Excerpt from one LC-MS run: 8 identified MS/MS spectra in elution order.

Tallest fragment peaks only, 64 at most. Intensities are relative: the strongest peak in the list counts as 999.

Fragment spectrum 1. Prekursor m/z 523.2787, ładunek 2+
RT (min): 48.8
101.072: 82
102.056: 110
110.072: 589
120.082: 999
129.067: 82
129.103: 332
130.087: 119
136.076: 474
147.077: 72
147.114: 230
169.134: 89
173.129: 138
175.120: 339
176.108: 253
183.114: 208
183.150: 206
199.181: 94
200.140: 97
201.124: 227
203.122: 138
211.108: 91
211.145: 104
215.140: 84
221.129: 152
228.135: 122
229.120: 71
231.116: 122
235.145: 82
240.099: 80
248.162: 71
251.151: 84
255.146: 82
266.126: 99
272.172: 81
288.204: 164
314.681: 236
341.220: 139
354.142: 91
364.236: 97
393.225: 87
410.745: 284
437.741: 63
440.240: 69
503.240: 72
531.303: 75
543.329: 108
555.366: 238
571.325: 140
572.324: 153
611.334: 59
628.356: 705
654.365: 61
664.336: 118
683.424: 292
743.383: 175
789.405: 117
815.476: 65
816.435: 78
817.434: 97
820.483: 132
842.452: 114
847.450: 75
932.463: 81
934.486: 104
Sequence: IDYTLHQR, 0.85
Fragment matches:
101.072: 82 [immonium Q]
102.056: 110 [?]
110.072: 589 [immonium H]
120.082: 999 [?]
129.067: 82 [?]
129.103: 332 [?]
130.087: 119 [?]
136.076: 474 [immonium Y]
147.077: 72 [?]
147.114: 230 [?]
169.134: 89 [?]
173.129: 138 [?]
175.120: 339 [y1+]
176.108: 253 [?]
183.114: 208 [?]
183.150: 206 [?]
199.181: 94 [?]
200.140: 97 [?]
201.124: 227 [a2+]
203.122: 138 [?]
211.108: 91 [b2-H2O+]
211.145: 104 [?]
215.140: 84 [?]
221.129: 152 [?]
228.135: 122 [?]
229.120: 71 [b2+]
231.116: 122 [?]
235.145: 82 [?]
240.099: 80 [?]
248.162: 71 [?]
251.151: 84 [?]
255.146: 82 [?]
266.126: 99 [?]
272.172: 81 [?]
288.204: 164 [?]
314.681: 236 [?]
341.220: 139 [?]
354.142: 91 [?]
364.236: 97 [?]
393.225: 87 [?]
410.745: 284 [?]
437.741: 63 [?]
440.240: 69 [y3+]
503.240: 72 [?]
531.303: 75 [?]
543.329: 108 [?]
555.366: 238 [?]
571.325: 140 [?]
572.324: 153 [?]
611.334: 59 [?]
628.356: 705 [?]
654.365: 61 [y5+]
664.336: 118 [?]
683.424: 292 [?]
743.383: 175 [b6+]
789.405: 117 [?]
815.476: 65 [?]
816.435: 78 [?]
817.434: 97 [y6+]
820.483: 132 [?]
842.452: 114 [?]
847.450: 75 [?]
932.463: 81 [y7+]
934.486: 104 [?]

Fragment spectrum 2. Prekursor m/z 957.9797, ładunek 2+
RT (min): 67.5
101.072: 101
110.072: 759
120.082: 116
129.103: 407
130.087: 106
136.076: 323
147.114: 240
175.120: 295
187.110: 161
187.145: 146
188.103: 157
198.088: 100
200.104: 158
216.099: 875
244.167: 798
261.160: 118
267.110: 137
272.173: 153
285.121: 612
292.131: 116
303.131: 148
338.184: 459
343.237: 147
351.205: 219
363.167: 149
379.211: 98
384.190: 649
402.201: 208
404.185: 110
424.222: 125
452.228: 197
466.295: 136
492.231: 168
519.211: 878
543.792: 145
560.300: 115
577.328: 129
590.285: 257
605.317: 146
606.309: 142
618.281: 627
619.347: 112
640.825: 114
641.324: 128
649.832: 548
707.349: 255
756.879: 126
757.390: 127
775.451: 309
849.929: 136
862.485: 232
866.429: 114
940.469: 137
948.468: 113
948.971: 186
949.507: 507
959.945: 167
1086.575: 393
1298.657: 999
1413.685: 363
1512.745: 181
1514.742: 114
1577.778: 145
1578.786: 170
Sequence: NTSVVDPDHSSPIINYR selected as M+1, 0.99
Fragment matches:
101.072: 101 [?]
110.072: 759 [immonium H]
120.082: 116 [?]
129.103: 407 [?]
130.087: 106 [?]
136.076: 323 [immonium Y]
147.114: 240 [?]
175.120: 295 [y1+]
187.110: 161 [internal-SV]
187.145: 146 [?]
188.103: 157 [a2+]
198.088: 100 [b2-H2O+]
200.104: 158 [?]
216.099: 875 [b2+]
244.167: 798 [?]
261.160: 118 [?]
267.110: 137 [?]
272.173: 153 [?]
285.121: 612 [b3-H2O+]
292.131: 116 [?]
303.131: 148 [b3+]
338.184: 459 [y2+]
343.237: 147 [?]
351.205: 219 [?]
363.167: 149 [?]
379.211: 98 [?]
384.190: 649 [b4-H2O+]
402.201: 208 [b4+]
404.185: 110 [?]
424.222: 125 [?]
452.228: 197 [y3+]
466.295: 136 [?]
492.231: 168 [?]
519.211: 878 [?]
543.792: 145 [y9++]
560.300: 115 [?]
577.328: 129 [?]
590.285: 257 [?]
605.317: 146 [?]
606.309: 142 [?]
618.281: 627 [?]
619.347: 112 [?]
640.825: 114 [y11-H2O++]
641.324: 128 [y11-NH3++]
649.832: 548 [y11++]
707.349: 255 [y12++]
756.879: 126 [y13++]
757.390: 127 [?]
775.451: 309 [y6+]
849.929: 136 [y15++]
862.485: 232 [y7+]
866.429: 114 [?]
940.469: 137 [?]
948.468: 113 [precursor-H2O++]
948.971: 186 [precursor-NH3++]
949.507: 507 [?]
959.945: 167 [?]
1086.575: 393 [y9+]
1298.657: 999 [y11+]
1413.685: 363 [y12+]
1512.745: 181 [y13+]
1514.742: 114 [?]
1577.778: 145 [?]
1578.786: 170 [?]

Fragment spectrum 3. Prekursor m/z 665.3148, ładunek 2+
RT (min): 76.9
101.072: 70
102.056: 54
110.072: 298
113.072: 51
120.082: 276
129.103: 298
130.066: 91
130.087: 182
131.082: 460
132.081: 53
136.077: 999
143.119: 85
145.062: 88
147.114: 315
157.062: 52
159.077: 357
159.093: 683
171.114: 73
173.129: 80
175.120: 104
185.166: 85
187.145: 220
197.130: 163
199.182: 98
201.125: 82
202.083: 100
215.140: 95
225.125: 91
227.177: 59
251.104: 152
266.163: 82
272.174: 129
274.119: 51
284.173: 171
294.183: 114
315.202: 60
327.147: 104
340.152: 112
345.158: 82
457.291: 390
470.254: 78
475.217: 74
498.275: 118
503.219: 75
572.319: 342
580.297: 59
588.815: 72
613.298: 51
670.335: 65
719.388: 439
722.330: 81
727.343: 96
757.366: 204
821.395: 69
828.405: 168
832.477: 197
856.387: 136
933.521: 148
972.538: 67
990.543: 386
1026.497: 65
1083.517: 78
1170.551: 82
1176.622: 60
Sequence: SASGGLENDGFFK selected as M+1, 0.99
Fragment matches:
101.072: 70 [?]
102.056: 54 [immonium E]
110.072: 298 [?]
113.072: 51 [?]
120.082: 276 [immonium F]
129.103: 298 [y1-H2O+]
130.066: 91 [?]
130.087: 182 [y1-NH3+]
131.082: 460 [a2+]
132.081: 53 [?]
136.077: 999 [?]
143.119: 85 [?]
145.062: 88 [?]
147.114: 315 [y1+]
157.062: 52 [?]
159.077: 357 [b2+]
159.093: 683 [?]
171.114: 73 [?]
173.129: 80 [?]
175.120: 104 [?]
185.166: 85 [?]
187.145: 220 [?]
197.130: 163 [?]
199.182: 98 [?]
201.125: 82 [?]
202.083: 100 [internal-SGG]
215.140: 95 [?]
225.125: 91 [?]
227.177: 59 [?]
251.104: 152 [?]
266.163: 82 [?]
272.174: 129 [?]
274.119: 51 [?]
284.173: 171 [?]
294.183: 114 [y2+]
315.202: 60 [?]
327.147: 104 [?]
340.152: 112 [?]
345.158: 82 [?]
457.291: 390 [?]
470.254: 78 [?]
475.217: 74 [?]
498.275: 118 [y4+]
503.219: 75 [?]
572.319: 342 [?]
580.297: 59 [?]
588.815: 72 [?]
613.298: 51 [y5+]
670.335: 65 [?]
719.388: 439 [?]
722.330: 81 [?]
727.343: 96 [y6+]
757.366: 204 [?]
821.395: 69 [?]
828.405: 168 [?]
832.477: 197 [?]
856.387: 136 [y7+]
933.521: 148 [?]
972.538: 67 [?]
990.543: 386 [?]
1026.497: 65 [y9+]
1083.517: 78 [y10+]
1170.551: 82 [y11+]
1176.622: 60 [?]

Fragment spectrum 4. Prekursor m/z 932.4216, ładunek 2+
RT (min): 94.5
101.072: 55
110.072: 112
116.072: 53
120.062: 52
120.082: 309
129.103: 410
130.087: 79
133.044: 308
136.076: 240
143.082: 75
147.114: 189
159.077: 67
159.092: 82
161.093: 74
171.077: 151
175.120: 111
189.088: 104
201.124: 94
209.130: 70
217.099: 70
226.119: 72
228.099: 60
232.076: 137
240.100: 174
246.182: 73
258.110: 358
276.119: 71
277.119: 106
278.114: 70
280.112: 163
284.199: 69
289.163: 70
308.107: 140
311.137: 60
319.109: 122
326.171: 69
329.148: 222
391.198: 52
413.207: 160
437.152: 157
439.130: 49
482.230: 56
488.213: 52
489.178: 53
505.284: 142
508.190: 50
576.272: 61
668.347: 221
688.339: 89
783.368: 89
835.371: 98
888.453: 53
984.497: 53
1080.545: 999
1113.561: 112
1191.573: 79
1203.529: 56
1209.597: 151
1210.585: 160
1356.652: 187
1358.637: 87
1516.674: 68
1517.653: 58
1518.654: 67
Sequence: STSAC(+57.02)FEPSLDYC(+57.02)VVK selected as M+1, 0.99
Fragment matches:
101.072: 55 [?]
110.072: 112 [?]
116.072: 53 [?]
120.062: 52 [?]
120.082: 309 [immonium F]
129.103: 410 [y1-H2O+]
130.087: 79 [y1-NH3+]
133.044: 308 [immonium C(cam)]
136.076: 240 [immonium Y]
143.082: 75 [?]
147.114: 189 [y1+]
159.077: 67 [internal-SA]
159.092: 82 [?]
161.093: 74 [a2+]
171.077: 151 [b2-H2O+]
175.120: 111 [?]
189.088: 104 [b2+]
201.124: 94 [internal-SL]
209.130: 70 [?]
217.099: 70 [?]
226.119: 72 [?]
228.099: 60 [?]
232.076: 137 [internal-AC(+57.02)]
240.100: 174 [?]
246.182: 73 [y2+]
258.110: 358 [b3-H2O+]
276.119: 71 [b3+]
277.119: 106 [internal-FE]
278.114: 70 [?]
280.112: 163 [internal-C(+57.02)F-CO]
284.199: 69 [?]
289.163: 70 [?]
308.107: 140 [internal-C(+57.02)F]
311.137: 60 [?]
319.109: 122 [internal-SAC(+57.02)]
326.171: 69 [?]
329.148: 222 [b4-H2O+]
391.198: 52 [?]
413.207: 160 [internal-PSLD]
437.152: 157 [internal-C(+57.02)FE]
439.130: 49 [internal-DYC(+57.02)]
482.230: 56 [?]
488.213: 52 [?]
489.178: 53 [b5-H2O+]
505.284: 142 [y4+]
508.190: 50 [internal-AC(+57.02)FE]
576.272: 61 [internal-PSLDY]
668.347: 221 [y5+]
688.339: 89 [?]
783.368: 89 [y6+]
835.371: 98 [?]
888.453: 53 [?]
984.497: 53 [?]
1080.545: 999 [y9+]
1113.561: 112 [?]
1191.573: 79 [y10-H2O+]
1203.529: 56 [?]
1209.597: 151 [y10+]
1210.585: 160 [?]
1356.652: 187 [y11+]
1358.637: 87 [?]
1516.674: 68 [y12+]
1517.653: 58 [?]
1518.654: 67 [?]

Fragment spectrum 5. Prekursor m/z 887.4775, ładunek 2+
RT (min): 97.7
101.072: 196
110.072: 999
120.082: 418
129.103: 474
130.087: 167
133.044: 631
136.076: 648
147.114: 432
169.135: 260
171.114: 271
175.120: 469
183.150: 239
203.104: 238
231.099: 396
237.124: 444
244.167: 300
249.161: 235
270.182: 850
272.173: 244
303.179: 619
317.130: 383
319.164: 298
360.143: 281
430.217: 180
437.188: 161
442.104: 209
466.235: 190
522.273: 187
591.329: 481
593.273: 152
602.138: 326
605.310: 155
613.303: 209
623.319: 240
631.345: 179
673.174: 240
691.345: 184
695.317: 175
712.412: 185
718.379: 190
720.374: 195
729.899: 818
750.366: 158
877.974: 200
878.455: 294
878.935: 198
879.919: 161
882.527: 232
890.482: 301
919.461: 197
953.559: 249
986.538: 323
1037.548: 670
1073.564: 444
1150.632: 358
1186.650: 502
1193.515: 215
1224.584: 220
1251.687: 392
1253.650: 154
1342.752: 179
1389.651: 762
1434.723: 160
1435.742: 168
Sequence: IGVDHTIFAVEPGYVR selected as M+1, 0.99
Fragment matches:
101.072: 196 [?]
110.072: 999 [immonium H]
120.082: 418 [immonium F]
129.103: 474 [?]
130.087: 167 [?]
133.044: 631 [?]
136.076: 648 [immonium Y]
147.114: 432 [?]
169.135: 260 [?]
171.114: 271 [b2+]
175.120: 469 [y1+]
183.150: 239 [?]
203.104: 238 [?]
231.099: 396 [?]
237.124: 444 [?]
244.167: 300 [?]
249.161: 235 [?]
270.182: 850 [b3+]
272.173: 244 [?]
303.179: 619 [?]
317.130: 383 [?]
319.164: 298 [?]
360.143: 281 [?]
430.217: 180 [?]
437.188: 161 [?]
442.104: 209 [?]
466.235: 190 [?]
522.273: 187 [b5+]
591.329: 481 [y5+]
593.273: 152 [?]
602.138: 326 [?]
605.310: 155 [b6-H2O+]
613.303: 209 [?]
623.319: 240 [b6+]
631.345: 179 [?]
673.174: 240 [?]
691.345: 184 [?]
695.317: 175 [?]
712.412: 185 [?]
718.379: 190 [?]
720.374: 195 [y6+]
729.899: 818 [?]
750.366: 158 [?]
877.974: 200 [precursor-H2O++]
878.455: 294 [precursor-NH3++]
878.935: 198 [?]
879.919: 161 [?]
882.527: 232 [?]
890.482: 301 [y8+]
919.461: 197 [?]
953.559: 249 [?]
986.538: 323 [?]
1037.548: 670 [y9+]
1073.564: 444 [?]
1150.632: 358 [y10+]
1186.650: 502 [?]
1193.515: 215 [?]
1224.584: 220 [?]
1251.687: 392 [y11+]
1253.650: 154 [?]
1342.752: 179 [?]
1389.651: 762 [?]
1434.723: 160 [?]
1435.742: 168 [?]

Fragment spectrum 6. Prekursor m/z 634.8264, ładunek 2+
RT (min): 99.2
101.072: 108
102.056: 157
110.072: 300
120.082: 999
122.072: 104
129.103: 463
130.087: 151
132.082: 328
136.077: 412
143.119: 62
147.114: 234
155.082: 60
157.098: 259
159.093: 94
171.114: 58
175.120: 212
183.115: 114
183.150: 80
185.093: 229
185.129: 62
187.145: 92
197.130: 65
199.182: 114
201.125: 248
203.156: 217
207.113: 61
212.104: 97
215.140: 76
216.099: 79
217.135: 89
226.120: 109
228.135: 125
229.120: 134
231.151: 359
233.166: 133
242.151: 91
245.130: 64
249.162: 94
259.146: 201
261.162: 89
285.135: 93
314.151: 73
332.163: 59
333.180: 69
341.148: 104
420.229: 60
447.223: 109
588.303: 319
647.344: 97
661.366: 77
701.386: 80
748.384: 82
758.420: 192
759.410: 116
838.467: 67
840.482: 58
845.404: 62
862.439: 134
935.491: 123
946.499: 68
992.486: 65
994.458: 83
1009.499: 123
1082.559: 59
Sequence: SPFSFLPNETK selected as M+2, 0.99
Fragment matches:
101.072: 108 [?]
102.056: 157 [immonium E]
110.072: 300 [?]
120.082: 999 [immonium F]
122.072: 104 [?]
129.103: 463 [y1-H2O+]
130.087: 151 [y1-NH3+]
132.082: 328 [?]
136.077: 412 [?]
143.119: 62 [?]
147.114: 234 [y1+]
155.082: 60 [?]
157.098: 259 [a2+]
159.093: 94 [?]
171.114: 58 [?]
175.120: 212 [?]
183.115: 114 [?]
183.150: 80 [?]
185.093: 229 [b2+]
185.129: 62 [?]
187.145: 92 [?]
197.130: 65 [?]
199.182: 114 [?]
201.125: 248 [?]
203.156: 217 [?]
207.113: 61 [?]
212.104: 97 [?]
215.140: 76 [?]
216.099: 79 [?]
217.135: 89 [?]
226.120: 109 [?]
228.135: 125 [?]
229.120: 134 [?]
231.151: 359 [?]
233.166: 133 [?]
242.151: 91 [?]
245.130: 64 [?]
249.162: 94 [?]
259.146: 201 [?]
261.162: 89 [?]
285.135: 93 [?]
314.151: 73 [b3-H2O+]
332.163: 59 [b3+]
333.180: 69 [?]
341.148: 104 [internal-PNE]
420.229: 60 [?]
447.223: 109 [?]
588.303: 319 [y5+]
647.344: 97 [?]
661.366: 77 [?]
701.386: 80 [y6+]
748.384: 82 [?]
758.420: 192 [?]
759.410: 116 [?]
838.467: 67 [?]
840.482: 58 [?]
845.404: 62 [?]
862.439: 134 [?]
935.491: 123 [y8+]
946.499: 68 [?]
992.486: 65 [?]
994.458: 83 [?]
1009.499: 123 [?]
1082.559: 59 [y9+]

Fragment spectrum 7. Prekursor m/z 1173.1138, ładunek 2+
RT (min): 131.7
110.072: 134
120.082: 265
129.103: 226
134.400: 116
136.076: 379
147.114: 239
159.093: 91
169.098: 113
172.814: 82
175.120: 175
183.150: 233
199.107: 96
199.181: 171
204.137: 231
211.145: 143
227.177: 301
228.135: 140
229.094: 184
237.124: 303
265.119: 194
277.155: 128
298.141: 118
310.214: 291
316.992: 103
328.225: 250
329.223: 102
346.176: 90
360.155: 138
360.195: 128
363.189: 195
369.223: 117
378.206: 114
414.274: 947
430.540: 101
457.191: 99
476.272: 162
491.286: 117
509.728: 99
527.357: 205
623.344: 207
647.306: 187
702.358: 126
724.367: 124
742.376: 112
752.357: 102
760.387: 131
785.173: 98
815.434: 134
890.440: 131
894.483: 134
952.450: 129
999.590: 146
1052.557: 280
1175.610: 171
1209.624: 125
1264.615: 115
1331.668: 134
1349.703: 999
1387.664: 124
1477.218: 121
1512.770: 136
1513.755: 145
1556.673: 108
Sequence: LLTYLNNYPAEGTGTLFLSEK selected as M+1, 0.98
Fragment matches:
110.072: 134 [?]
120.082: 265 [immonium F]
129.103: 226 [y1-H2O+]
134.400: 116 [?]
136.076: 379 [immonium Y]
147.114: 239 [y1+]
159.093: 91 [?]
169.098: 113 [?]
172.814: 82 [?]
175.120: 175 [?]
183.150: 233 [?]
199.107: 96 [?]
199.181: 171 [a2+]
204.137: 231 [?]
211.145: 143 [?]
227.177: 301 [b2+]
228.135: 140 [?]
229.094: 184 [?]
237.124: 303 [?]
265.119: 194 [?]
277.155: 128 [?]
298.141: 118 [internal-PAE]
310.214: 291 [b3-H2O+]
316.992: 103 [?]
328.225: 250 [b3+]
329.223: 102 [?]
346.176: 90 [?]
360.155: 138 [?]
360.195: 128 [internal-LTY-H2O]
363.189: 195 [y3+]
369.223: 117 [?]
378.206: 114 [internal-LTY]
414.274: 947 [?]
430.540: 101 [?]
457.191: 99 [?]
476.272: 162 [y4+]
491.286: 117 [b4+]
509.728: 99 [?]
527.357: 205 [?]
623.344: 207 [y5+]
647.306: 187 [?]
702.358: 126 [?]
724.367: 124 [?]
742.376: 112 [?]
752.357: 102 [?]
760.387: 131 [?]
785.173: 98 [?]
815.434: 134 [b7-NH3+]
890.440: 131 [?]
894.483: 134 [?]
952.450: 129 [?]
999.590: 146 [?]
1052.557: 280 [y10+]
1175.610: 171 [?]
1209.624: 125 [?]
1264.615: 115 [?]
1331.668: 134 [b12-H2O+]
1349.703: 999 [y13+]
1387.664: 124 [?]
1477.218: 121 [?]
1512.770: 136 [y14+]
1513.755: 145 [?]
1556.673: 108 [?]

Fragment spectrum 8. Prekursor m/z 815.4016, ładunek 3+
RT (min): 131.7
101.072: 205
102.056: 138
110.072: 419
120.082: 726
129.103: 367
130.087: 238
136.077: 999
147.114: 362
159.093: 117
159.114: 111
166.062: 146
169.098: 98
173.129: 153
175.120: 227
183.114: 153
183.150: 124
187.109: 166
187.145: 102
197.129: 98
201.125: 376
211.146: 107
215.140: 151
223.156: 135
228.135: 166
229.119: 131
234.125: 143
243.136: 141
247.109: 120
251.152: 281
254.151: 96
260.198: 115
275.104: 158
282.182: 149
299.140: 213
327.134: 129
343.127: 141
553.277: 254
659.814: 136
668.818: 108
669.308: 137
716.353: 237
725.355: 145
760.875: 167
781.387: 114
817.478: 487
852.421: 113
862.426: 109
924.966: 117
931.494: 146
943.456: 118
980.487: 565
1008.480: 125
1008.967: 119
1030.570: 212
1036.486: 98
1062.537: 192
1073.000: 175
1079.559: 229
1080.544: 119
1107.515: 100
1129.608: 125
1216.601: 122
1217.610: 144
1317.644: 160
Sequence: VSIEEYYELTHVGAALDSGFSR selected as M+1, 0.99
Fragment matches:
101.072: 205 [?]
102.056: 138 [immonium E]
110.072: 419 [immonium H]
120.082: 726 [immonium F]
129.103: 367 [?]
130.087: 238 [?]
136.077: 999 [immonium Y]
147.114: 362 [?]
159.093: 117 [?]
159.114: 111 [a2+]
166.062: 146 [?]
169.098: 98 [b2-H2O+]
173.129: 153 [internal-SI-CO]
175.120: 227 [y1+]
183.114: 153 [internal-SI-H2O]
183.150: 124 [?]
187.109: 166 [b2+]
187.145: 102 [internal-LT-CO]
197.129: 98 [internal-LT-H2O]
201.125: 376 [internal-SI]
211.146: 107 [?]
215.140: 151 [internal-LT]
223.156: 135 [?]
228.135: 166 [internal-VGA]
229.119: 131 [internal-LD]
234.125: 143 [?]
243.136: 141 [internal-IE]
247.109: 120 [?]
251.152: 281 [?]
254.151: 96 [?]
260.198: 115 [?]
275.104: 158 [?]
282.182: 149 [b3-H2O+]
299.140: 213 [internal-YY-CO]
327.134: 129 [internal-YY]
343.127: 141 [?]
553.277: 254 [y5+]
659.814: 136 [?]
668.818: 108 [?]
669.308: 137 [?]
716.353: 237 [?]
725.355: 145 [?]
760.875: 167 [b13++]
781.387: 114 [y7+]
817.478: 487 [?]
852.421: 113 [y8+]
862.426: 109 [?]
924.966: 117 [?]
931.494: 146 [?]
943.456: 118 [y17++]
980.487: 565 [y10+]
1008.480: 125 [?]
1008.967: 119 [b19-H2O++]
1030.570: 212 [?]
1036.486: 98 [?]
1062.537: 192 [y11-NH3+]
1073.000: 175 [?]
1079.559: 229 [y11+]
1080.544: 119 [?]
1107.515: 100 [?]
1129.608: 125 [?]
1216.601: 122 [y12+]
1217.610: 144 [y12+ isotope]
1317.644: 160 [y13+]

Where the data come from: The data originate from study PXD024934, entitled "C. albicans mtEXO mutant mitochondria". The sample under study is from Candida albicans. Sample details: material: isolated mitochondria; extract: FASP trypsin digest. Digestion protease: trypsin. The fragmentation method was HCD, and the measurements were made on LTQ Orbitrap Elite.